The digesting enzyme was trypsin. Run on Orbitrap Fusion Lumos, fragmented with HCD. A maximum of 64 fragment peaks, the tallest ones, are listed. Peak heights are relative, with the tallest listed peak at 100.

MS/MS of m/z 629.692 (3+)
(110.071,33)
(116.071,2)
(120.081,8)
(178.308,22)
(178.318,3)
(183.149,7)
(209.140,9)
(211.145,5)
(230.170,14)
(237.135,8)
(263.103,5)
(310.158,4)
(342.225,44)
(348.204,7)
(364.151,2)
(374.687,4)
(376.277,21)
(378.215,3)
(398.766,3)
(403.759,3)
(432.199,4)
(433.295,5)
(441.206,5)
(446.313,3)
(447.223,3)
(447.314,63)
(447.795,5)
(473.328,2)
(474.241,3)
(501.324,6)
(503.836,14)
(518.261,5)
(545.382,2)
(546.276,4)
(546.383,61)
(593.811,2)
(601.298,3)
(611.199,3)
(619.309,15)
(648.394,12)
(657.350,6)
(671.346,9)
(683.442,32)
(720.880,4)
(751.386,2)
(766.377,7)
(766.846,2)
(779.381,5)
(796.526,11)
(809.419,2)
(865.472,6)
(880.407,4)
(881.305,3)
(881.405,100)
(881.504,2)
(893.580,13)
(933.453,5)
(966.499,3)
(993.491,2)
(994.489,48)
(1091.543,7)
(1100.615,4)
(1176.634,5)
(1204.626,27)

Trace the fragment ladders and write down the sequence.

The 3+ precursor ion, m/z 629.692, has neutral mass 1886.054 Da.

y series, C-terminal end first, starting from the mass of water plus a proton (19.018):
y1 376.277: +357.259 = K(+229.16)
y2 447.314: +71.037 = A
y3 546.383: +99.069 = V
y4 683.442: +137.059 = H
y5 796.526: +113.084 = L/I
y6 893.580: +97.054 = P
Taking the last y ion from MH+ leaves 993.48 = a gap of unknown composition

b ions read from the N-terminal end; the starting point is a proton (1.007):
b2 447.223: +446.216 = a mass that would fit C(+57.02) + G, after taking off the terminal +229.16
b3 518.261: +71.038 = A
b4 619.309: +101.048 = T
b5 766.377: +147.068 = F
b6 881.405: +115.028 = D
b7 994.489: +113.084 = L/I
b8 1091.543: +97.054 = P
b9 1204.626: +113.083 = L/I

The steps fix <gap 446.216>ATFDLPLHVAK(tmt), where a mass stands for residues that they leave open. Mass does not tell L from I, so L stands for either.

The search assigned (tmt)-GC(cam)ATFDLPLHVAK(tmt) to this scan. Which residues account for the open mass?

446.216: (tmt)-GC(cam), 446.215 by calculation
Total: 1886.049 Da calculated, 1886.054 Da from the precursor.

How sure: 99%
Annotated peaks: 376.277 = y1 | 447.314 = y2 | 546.383 = y3 | 683.442 = y4 | 342.225 = y4^2 | 796.526 = y5 | 398.766 = y5^2 | 893.580 = y6 | 503.836 = y7^2 | 447.223 = b2 | 518.261 = b3 | 619.309 = b4 | 766.377 = b5 | 881.405 = b6 | 994.489 = b7 | 1091.543 = b8 | 1204.626 = b9 | 671.346 = b10^2 | 720.880 = b11^2 | 601.298 = b4-H2O | 966.499 = a7 | 1176.634 = a9 | 183.149 = internal-LP-CO | 209.140 = internal-HV-CO | 211.145 = internal-LP | 237.135 = internal-HV | 263.103 = internal-FD | 348.204 = internal-PLH | 364.151 = internal-TFD | 110.071 = imm H | 120.081 = imm F | 230.170 = whole tag